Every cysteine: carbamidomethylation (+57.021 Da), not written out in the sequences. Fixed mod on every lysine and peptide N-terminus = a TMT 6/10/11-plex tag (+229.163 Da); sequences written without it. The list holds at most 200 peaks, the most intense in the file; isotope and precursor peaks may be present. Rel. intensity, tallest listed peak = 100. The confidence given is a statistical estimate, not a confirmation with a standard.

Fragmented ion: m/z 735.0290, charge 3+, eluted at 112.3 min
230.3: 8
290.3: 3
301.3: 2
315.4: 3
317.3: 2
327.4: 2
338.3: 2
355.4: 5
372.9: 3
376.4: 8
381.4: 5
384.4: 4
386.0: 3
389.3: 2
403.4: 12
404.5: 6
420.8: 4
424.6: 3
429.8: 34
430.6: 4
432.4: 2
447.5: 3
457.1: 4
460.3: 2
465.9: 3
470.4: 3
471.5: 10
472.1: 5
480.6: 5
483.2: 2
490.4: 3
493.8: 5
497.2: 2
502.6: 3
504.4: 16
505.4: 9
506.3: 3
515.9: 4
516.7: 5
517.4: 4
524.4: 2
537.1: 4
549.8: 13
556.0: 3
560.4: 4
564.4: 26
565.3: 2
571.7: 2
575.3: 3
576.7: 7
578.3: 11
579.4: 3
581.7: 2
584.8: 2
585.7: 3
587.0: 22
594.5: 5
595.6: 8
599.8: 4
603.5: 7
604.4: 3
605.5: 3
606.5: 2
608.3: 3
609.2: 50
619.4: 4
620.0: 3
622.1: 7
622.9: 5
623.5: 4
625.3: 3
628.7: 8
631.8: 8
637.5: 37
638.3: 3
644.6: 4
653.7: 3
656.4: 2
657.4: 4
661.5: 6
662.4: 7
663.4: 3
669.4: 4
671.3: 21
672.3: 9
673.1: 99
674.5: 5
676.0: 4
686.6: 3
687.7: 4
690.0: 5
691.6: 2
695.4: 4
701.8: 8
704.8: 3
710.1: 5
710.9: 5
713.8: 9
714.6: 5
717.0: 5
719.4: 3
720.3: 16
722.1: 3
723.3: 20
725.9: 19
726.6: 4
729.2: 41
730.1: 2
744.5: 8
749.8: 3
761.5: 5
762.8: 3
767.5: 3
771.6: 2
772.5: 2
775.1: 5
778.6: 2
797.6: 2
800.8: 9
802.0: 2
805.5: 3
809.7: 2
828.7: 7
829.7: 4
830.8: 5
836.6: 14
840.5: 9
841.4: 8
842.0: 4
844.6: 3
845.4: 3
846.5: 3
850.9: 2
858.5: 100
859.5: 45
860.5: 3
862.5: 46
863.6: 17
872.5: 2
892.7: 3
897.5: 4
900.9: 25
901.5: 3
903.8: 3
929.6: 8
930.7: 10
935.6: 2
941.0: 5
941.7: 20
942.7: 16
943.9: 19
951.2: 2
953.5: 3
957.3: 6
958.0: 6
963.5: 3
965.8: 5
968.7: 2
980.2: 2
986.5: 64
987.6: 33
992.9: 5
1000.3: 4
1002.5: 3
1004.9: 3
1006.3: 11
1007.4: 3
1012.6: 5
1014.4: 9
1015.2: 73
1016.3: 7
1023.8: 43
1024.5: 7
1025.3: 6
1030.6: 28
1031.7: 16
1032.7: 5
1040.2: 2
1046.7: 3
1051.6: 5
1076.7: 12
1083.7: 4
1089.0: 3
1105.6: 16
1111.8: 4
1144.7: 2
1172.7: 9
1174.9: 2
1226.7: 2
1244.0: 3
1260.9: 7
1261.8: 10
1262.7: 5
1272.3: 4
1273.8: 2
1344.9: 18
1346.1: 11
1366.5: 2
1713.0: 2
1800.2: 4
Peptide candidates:
  SSLSSAQADFNQLAELDR and a sodium ion in place of a proton (+21.982 Da), position not fixed by the fragments (90%)
From protein: Spectrin alpha chain, non-erythrocytic 1 (Sptan1, P16546); Protein positions: 2138-2155; Neutral mass: 2202.065 Da
Ion assignments:
mz,ion
1015.2,b_17(2+)
862.5,a_7
729.2,parent-H2O(3+)
900.9,b_15(2+) or y_16(2+)
671.3,b_11-H2O(2+)
943.9,y_17(2+)
1105.6,y_9
836.6,b_14(2+)
549.8,b_9(2+)
403.4,y_3
800.8,y_14(2+) or b_13(2+)
744.5,b_12(2+) or b_6-H2O
317.3,b_1

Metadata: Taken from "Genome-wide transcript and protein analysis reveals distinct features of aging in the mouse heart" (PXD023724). The sample analysed here came from Mus musculus. Experimental condition: strain: Diversity Outbred; material: heart; mixed in run: 10 mice of ages 6, 12 and 18 months, both sexes. Proteins were subjected to digestion with trypsin. Spectra were recorded on Orbitrap Fusion using CID fragmentation. Low-resolution MS/MS; allow 0.5 m/z on fragment masses.